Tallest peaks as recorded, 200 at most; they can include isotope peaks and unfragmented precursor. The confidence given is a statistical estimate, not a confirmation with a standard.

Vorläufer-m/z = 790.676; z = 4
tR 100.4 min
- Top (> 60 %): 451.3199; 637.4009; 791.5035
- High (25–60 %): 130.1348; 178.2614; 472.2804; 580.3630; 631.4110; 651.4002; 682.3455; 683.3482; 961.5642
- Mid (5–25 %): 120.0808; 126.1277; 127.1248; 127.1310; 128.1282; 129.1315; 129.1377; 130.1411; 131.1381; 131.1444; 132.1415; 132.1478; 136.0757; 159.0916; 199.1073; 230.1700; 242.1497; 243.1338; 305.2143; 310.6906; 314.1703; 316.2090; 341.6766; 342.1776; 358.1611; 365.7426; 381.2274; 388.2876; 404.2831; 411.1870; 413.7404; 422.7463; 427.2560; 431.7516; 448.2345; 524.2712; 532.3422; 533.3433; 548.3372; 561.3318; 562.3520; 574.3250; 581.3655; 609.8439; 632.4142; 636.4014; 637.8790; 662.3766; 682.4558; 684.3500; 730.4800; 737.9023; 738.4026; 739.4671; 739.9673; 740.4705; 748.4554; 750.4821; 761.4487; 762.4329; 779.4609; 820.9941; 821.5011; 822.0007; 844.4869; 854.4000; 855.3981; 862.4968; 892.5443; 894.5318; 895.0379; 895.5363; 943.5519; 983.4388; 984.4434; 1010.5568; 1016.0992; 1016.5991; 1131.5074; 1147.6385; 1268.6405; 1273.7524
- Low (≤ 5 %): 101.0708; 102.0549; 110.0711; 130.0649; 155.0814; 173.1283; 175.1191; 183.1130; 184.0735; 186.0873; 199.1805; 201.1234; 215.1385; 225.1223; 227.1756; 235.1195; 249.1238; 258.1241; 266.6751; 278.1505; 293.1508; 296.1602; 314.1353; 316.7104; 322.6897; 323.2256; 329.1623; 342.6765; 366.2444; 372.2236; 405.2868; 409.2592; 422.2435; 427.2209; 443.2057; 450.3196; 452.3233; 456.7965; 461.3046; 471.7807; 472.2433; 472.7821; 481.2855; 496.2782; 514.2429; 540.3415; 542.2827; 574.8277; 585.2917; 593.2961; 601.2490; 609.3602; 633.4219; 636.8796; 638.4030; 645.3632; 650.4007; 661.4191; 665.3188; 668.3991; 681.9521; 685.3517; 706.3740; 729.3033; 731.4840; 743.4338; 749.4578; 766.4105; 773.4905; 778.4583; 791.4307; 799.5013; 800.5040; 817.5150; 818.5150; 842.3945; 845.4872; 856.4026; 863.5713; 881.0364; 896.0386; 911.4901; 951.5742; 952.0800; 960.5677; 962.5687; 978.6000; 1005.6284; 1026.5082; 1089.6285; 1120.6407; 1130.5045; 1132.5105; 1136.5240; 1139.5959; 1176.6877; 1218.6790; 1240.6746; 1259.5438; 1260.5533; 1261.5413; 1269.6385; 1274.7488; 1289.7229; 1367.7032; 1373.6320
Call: [TMTpro]-VQVVSIK[TMTpro]DYFLEFEGDPHC[Carbamidomethyl]LR
Confidence in the match: almost certain
Modifications: a TMTpro tag on the N-terminus, a TMTpro tag on K7 and carbamidomethylation on C19 | Molecular formula: C132[13C]14H225N31[15N]4O40S | Calculated monoisotopic mass: 3158.6720 Da | Share of listed intensity explained: 37% | From protein: Guanine nucleotide-binding protein subunit alpha-13 (Gna13, P27601) | Location: 300-320 | Measured neutral mass: 3158.675 Da
Fragment assignments: immonium Q = 101.0708, immonium E = 102.0549, immonium H = 110.0711, immonium F = 120.0808, tag reporter = 126.1277, tag reporter = 127.1248, tag reporter = 127.1310, tag reporter = 128.1282, tag reporter = 129.1315, tag reporter = 129.1377, tag reporter = 130.1348, tag reporter = 130.1411, tag reporter = 131.1381, tag reporter = 131.1444, tag reporter = 132.1415, tag reporter = 132.1478, immonium Y = 136.0757, y1 = 175.1191, y4(2+) = 293.1508, whole tag = 305.2143, y5(2+) = 341.6766, b1 = 404.2831, b1+i = 405.2868, y3 = 448.2345, b2 = 532.3422, b2+i = 533.3433, y4 = 585.2917, b3 = 631.4110, b3+i = 632.4142, b3+2i = 633.4219, y5-NH3 = 665.3188, b7(2+) = 681.9521, y5 = 682.3455, y5+i = 683.3482, y5+2i = 684.3500, y5+3i = 685.3517, b4 = 730.4800, b4+i = 731.4840, b8(2+) = 739.4671, b8(2+)+i = 739.9673, b8(2+)+2i = 740.4705, b5-H2O = 799.5013, b5-H2O+i = 800.5040, b5 = 817.5150, b5+i = 818.5150, b9(2+) = 820.9941, b9(2+)+i = 821.5011, b9(2+)+2i = 822.0007, y7 = 854.4000, y7+i = 855.3981, y7+2i = 856.4026, b10(2+) = 894.5318, b10(2+)+i = 895.0379, b10(2+)+2i = 895.5363, b10(2+)+3i = 896.0386, y8 = 983.4388, y8+i = 984.4434, y9 = 1130.5045, y10 = 1259.5438
Likely co-fragmented peptide: [TMTpro]-AGQTVTVWAANAGVTASPPTDLIWK[TMTpro] (4+), giving y1 = 451.3199, b3 = 561.3318, y2 = 637.4009, b4 = 662.3766, y3 = 750.4821, b5 = 761.4487, b6 = 862.4968, y4 = 863.5713, b7 = 961.5642, y5 = 978.6000, b8 = 1147.6385, b9 = 1218.6790, y8 = 1273.7524, b10 = 1289.7229

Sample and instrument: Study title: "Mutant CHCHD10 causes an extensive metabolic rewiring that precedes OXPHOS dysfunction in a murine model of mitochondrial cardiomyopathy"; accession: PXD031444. The sample originates from Mus musculus. The sample: material: heart. Cleavage enzyme: trypsin. The peptide ions were fragmented by HCD; the mass spectrometer was Orbitrap Fusion Lumos.